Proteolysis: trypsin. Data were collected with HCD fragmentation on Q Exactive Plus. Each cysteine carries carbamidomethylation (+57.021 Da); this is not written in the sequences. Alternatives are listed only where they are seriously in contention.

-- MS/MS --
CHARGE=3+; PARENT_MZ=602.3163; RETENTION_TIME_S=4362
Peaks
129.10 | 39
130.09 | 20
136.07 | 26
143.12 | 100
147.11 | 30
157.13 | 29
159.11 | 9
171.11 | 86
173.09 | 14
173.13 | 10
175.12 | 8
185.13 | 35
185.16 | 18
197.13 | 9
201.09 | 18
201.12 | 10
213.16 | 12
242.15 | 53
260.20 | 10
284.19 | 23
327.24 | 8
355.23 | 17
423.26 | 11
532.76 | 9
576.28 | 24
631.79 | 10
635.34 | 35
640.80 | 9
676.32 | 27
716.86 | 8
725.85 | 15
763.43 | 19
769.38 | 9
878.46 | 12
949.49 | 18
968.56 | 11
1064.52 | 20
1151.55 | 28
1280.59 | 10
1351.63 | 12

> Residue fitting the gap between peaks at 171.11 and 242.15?
Here the gap is 71.04, a match for alanine (A) with its residue mass of 71.04.

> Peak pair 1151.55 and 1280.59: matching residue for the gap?
The gap comes to 129.04. The residue that fits is glutamate (E), residue mass 129.04.

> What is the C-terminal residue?
Lysine, written K.

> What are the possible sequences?
AVALVAESN(deam)ADKPDYLK (99%)

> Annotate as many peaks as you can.
- 129.10: y1-H2O
- 130.09: y1-NH3
- 136.07: imm Y
- 143.12: a2
- 147.11: y1
- 157.13: int AL-CO
- 171.11: b2
- 173.09: int AE-CO
- 185.13: int AL
- 185.16: int LV-CO
- 201.09: int AE
- 213.16: int LV
- 242.15: b3
- 260.20: y2
- 284.19: int VAL
- 327.24: a4
- 355.23: b4
- 423.26: y3
- 532.76: y9++
- 576.28: y10++
- 631.79: y11-H2O++
- 635.34: y5
- 640.80: y11++
- 676.32: y12++
- 725.85: y13++
- 763.43: y6
- 878.46: y7
- 949.49: y8
- 1064.52: y9
- 1151.55: y10
- 1280.59: y11
- 1351.63: y12

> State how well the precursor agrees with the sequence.
Referenced to the computed m/z of 602.3158, the error is +0.9 ppm.

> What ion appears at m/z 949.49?
The ion at m/z 949.49 is y8, corresponding to the last 8 residues (ADKPDYLK), charge 1+.